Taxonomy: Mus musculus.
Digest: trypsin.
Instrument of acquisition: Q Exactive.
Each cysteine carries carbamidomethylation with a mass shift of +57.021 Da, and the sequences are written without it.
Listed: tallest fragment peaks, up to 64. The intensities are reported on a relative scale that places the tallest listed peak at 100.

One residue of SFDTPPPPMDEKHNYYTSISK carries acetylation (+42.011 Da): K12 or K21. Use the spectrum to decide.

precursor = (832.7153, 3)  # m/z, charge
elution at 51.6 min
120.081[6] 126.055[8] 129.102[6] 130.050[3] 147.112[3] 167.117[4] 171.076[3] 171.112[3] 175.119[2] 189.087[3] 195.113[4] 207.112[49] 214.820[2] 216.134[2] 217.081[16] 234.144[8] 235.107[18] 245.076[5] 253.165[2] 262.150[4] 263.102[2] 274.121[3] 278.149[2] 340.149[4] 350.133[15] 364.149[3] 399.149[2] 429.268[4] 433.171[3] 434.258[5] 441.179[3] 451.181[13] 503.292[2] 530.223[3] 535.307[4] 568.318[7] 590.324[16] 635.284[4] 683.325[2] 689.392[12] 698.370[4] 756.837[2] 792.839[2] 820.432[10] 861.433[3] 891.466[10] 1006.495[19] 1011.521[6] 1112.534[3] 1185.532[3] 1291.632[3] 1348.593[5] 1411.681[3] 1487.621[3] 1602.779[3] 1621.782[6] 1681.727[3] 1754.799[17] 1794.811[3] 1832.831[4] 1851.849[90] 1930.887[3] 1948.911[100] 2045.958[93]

K12 bears the modification, and the peptide is SFDTPPPPMDEK(+42.01)HNYYTSISK. Checked against y2 at 234.144, y4 at 434.258 and y6 at 698.370: K12 fits, no fit for K21.

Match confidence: almost certain, 99%
Interpreted peaks: 120.081 (imm F); 129.102 (y1-H2O); 147.112 (y1); 167.117 (int. PP-CO); 171.076 (int. TS-H2O); 189.087 (int. TS); 195.113 (int. PP); 207.112 (a2); 216.134 (y2-H2O); 217.081 (int. DT); 234.144 (y2); 235.107 (b2); 245.076 (int. DE); 263.102 (int. FD); 350.133 (b3); 364.149 (int. FDT); 433.171 (b4-H2O); 434.258 (y4); 441.179 (int. NYY); 451.181 (b4); 530.223 (b5-H2O); 535.307 (y5); 635.284 (int. PPPPMD); 698.370 (y6); 861.433 (y7); 1112.534 (y9); 1411.681 (y11); 1754.799 (y14); 1851.849 (y15); 1930.887 (y16-H2O); 1948.911 (y16); 2045.958 (y17)